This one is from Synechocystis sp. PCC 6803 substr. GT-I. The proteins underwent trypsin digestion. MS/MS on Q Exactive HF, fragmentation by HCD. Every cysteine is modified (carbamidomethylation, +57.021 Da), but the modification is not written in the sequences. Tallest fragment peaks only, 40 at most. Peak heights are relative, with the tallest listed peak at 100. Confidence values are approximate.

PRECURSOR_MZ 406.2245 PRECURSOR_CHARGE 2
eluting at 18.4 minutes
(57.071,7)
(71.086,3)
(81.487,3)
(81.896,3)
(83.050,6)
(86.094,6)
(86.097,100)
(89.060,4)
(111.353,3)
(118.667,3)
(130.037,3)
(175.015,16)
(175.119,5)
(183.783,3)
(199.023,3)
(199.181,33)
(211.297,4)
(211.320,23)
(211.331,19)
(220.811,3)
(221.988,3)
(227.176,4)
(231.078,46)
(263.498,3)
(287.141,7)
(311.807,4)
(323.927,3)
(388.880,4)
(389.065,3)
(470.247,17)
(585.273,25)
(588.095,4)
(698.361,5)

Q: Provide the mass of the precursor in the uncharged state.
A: The value is 810.434 Da, the product of (m/z − 1.00728) and 2.

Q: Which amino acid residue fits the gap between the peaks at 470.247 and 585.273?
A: The interval measures 115.026 and matches aspartate (D), residue mass 115.027.

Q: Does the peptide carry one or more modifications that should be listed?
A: Negative.

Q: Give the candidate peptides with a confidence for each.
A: ILDASHR - high, 95%

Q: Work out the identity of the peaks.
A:
86.097  Imm-L/I
199.181  a2
585.273  y5
470.247  y4
175.119  y1
698.361  y6
227.176  b2

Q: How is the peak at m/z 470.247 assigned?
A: That's y4 at m/z 470.247, in other words the last 4 residues (ASHR), charge 1+.

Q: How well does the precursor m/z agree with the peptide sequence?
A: Theoretical m/z 406.2247; mass error -0.4 ppm.

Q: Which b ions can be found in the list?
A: b2.